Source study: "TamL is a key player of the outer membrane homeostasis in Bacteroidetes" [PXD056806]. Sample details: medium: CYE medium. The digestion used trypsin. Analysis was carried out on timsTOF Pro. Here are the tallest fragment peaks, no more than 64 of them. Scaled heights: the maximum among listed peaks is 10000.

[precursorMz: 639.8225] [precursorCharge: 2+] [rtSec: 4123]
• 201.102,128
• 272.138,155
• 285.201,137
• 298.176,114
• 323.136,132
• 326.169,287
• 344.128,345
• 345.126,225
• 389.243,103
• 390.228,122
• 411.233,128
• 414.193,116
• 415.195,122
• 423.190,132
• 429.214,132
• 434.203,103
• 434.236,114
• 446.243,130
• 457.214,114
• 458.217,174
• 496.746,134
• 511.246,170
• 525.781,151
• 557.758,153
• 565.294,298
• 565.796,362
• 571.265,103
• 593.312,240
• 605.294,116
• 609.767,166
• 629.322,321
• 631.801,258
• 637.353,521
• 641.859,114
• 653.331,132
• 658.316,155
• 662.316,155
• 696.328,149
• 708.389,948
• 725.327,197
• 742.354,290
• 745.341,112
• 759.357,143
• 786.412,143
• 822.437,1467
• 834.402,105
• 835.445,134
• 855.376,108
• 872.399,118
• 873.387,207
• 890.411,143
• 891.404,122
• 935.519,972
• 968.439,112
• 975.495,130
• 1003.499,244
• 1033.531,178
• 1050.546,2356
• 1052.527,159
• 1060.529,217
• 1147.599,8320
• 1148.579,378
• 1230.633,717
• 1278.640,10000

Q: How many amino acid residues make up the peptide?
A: Number of residues: 11.

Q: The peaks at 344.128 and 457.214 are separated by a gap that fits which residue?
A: gap=113.086; residue=leucine or isoleucine (L/I); residue mass=113.084

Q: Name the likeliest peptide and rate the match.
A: MPDLNAFTIEK
How sure: near certain, 99%

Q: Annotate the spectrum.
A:
201.102 a2
344.128 b3
389.243 y3
434.203 internal NAFT
446.243 internal LNAF
457.214 b4
525.781 y9++
565.294 y10-H2O++
565.796 y10-NH3++
571.265 b5
637.353 y5
708.389 y6
822.437 y7
872.399 b8-H2O
873.387 b8-NH3
890.411 b8
935.519 y8
975.495 a9
1003.499 b9
1033.531 y9-NH3
1050.546 y9
1147.599 y10
1278.640 precursor

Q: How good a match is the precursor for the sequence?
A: Theory gives m/z 639.8236; the error is then -1.7 ppm.